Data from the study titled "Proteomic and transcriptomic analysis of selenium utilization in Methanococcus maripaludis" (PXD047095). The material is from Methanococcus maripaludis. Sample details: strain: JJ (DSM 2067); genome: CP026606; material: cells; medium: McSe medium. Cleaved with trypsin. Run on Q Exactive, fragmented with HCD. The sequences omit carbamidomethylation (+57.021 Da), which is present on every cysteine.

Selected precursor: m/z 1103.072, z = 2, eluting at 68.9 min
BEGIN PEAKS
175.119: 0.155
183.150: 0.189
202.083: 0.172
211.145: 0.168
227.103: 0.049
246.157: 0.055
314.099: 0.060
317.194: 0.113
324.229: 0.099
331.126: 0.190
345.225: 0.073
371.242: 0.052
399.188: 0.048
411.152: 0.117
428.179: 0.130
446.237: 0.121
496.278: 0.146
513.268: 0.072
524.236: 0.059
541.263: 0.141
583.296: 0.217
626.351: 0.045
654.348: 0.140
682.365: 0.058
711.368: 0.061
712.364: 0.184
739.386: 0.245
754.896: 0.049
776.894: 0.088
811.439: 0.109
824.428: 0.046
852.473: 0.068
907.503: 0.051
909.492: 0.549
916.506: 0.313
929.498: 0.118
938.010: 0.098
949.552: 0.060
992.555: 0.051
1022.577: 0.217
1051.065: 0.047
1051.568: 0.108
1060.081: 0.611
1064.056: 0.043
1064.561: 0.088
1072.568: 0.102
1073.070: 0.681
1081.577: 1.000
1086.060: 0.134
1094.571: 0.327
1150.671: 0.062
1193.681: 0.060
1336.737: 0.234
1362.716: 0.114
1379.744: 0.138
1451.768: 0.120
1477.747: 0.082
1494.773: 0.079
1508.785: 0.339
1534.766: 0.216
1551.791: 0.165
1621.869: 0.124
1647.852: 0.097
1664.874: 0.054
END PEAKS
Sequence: SNEPILGDGEK[+43.0058]IGLGVHEAAR
Confidence: 90%
Chemical formula: C93H153N29O33
Theoretical neutral mass: 2204.1186 Da
Backbone bonds with an ion: 18 of 20
Order not shown by the fragments: S1-N2, G9-E10
Fragment assignments:
BEGIN PEAKS
175.119: 0.155 <y1>
183.150: 0.189 <int. PI-CO>
202.083: 0.172 <b2>
211.145: 0.168 <int. PI>
227.103: 0.049 <int. EP>
246.157: 0.055 <y2>
314.099: 0.060 <b3-NH3>
317.194: 0.113 <y3>
324.229: 0.099 <int. PIL>
331.126: 0.190 <b3>
345.225: 0.073 <?>
371.242: 0.052 <?>
399.188: 0.048 <?>
411.152: 0.117 <b4-NH3>
428.179: 0.130 <b4>
446.237: 0.121 <y4>
496.278: 0.146 <int. PILGD>
513.268: 0.072 <a5>
524.236: 0.059 <b5-NH3>
541.263: 0.141 <b5>
583.296: 0.217 <y5>
626.351: 0.045 <a6>
654.348: 0.140 <b6>
682.365: 0.058 <y6>
711.368: 0.061 <b7>
712.364: 0.184 <?>
739.386: 0.245 <y7>
754.896: 0.049 <?>
776.894: 0.088 <?>
811.439: 0.109 <?>
824.428: 0.046 <y16-NH3++>
852.473: 0.068 <y8>
907.503: 0.051 <?>
909.492: 0.549 <y9>
916.506: 0.313 <?>
929.498: 0.118 <y18-NH3++>
938.010: 0.098 <y18++>
949.552: 0.060 <?>
992.555: 0.051 <?>
1022.577: 0.217 <y10>
1051.065: 0.047 <?>
1051.568: 0.108 <?>
1060.081: 0.611 <?>
1064.056: 0.043 <?>
1064.561: 0.088 <?>
1072.568: 0.102 <?>
1073.070: 0.681 <?>
1081.577: 1.000 <?>
1086.060: 0.134 <?>
1094.571: 0.327 <?>
1150.671: 0.062 <?>
1193.681: 0.060 <y11>
1336.737: 0.234 <?>
1362.716: 0.114 <y13-NH3>
1379.744: 0.138 <y13>
1451.768: 0.120 <?>
1477.747: 0.082 <y14-NH3>
1494.773: 0.079 <y14>
1508.785: 0.339 <?>
1534.766: 0.216 <y15-NH3>
1551.791: 0.165 <y15>
1621.869: 0.124 <?>
1647.852: 0.097 <y16-NH3>
1664.874: 0.054 <y16>
END PEAKS